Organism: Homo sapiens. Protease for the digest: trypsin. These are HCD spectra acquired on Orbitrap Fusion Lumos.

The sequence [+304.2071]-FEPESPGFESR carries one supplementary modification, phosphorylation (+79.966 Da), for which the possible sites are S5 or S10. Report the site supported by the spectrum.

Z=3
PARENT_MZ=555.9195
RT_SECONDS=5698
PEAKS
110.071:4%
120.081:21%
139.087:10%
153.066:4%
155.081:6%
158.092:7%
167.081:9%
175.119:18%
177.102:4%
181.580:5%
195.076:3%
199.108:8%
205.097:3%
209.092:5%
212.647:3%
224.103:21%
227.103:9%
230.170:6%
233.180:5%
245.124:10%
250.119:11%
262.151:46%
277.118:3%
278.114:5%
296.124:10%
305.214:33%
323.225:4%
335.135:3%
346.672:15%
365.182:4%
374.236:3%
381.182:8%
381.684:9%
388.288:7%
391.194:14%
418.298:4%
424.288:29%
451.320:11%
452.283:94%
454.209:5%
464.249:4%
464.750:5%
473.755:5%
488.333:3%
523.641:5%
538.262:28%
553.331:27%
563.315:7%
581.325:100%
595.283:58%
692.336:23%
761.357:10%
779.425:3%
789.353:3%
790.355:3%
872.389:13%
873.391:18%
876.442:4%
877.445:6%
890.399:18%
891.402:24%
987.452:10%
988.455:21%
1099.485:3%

The modification must be on S5, not on S10, to fit y2 at 262.151, y4 at 538.262 and y5 at 595.283. The site is S5, and the peptide is written [+304.2071]-FEPES[+79.9663]PGFESR.

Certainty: 0.99
Peak assignments: 175.119 [y1], 262.151 [y2], 391.194 [y3], 538.262 [y4], 595.283 [y5], 692.336 [y6], 346.672 [y6++], 452.283 [b1], 581.325 [b2], 158.092 [y1-NH3], 245.124 [y2-NH3], 761.357 [y7-H3PO4], 381.182 [y7-H3PO4++], 890.399 [y8-H3PO4], 987.452 [y9-H3PO4], 563.315 [b2-H2O], 876.442 [b5-H3PO4], 424.288 [a1], 553.331 [a2], 155.081 [internal-PG], 177.102 [internal-GF-CO], 199.108 [internal-EP-CO], 205.097 [internal-GF], 209.092 [internal-EP-H2O], 227.103 [internal-EP], 277.118 [internal-FE], 120.081 [F immonium], 305.214 [whole tag]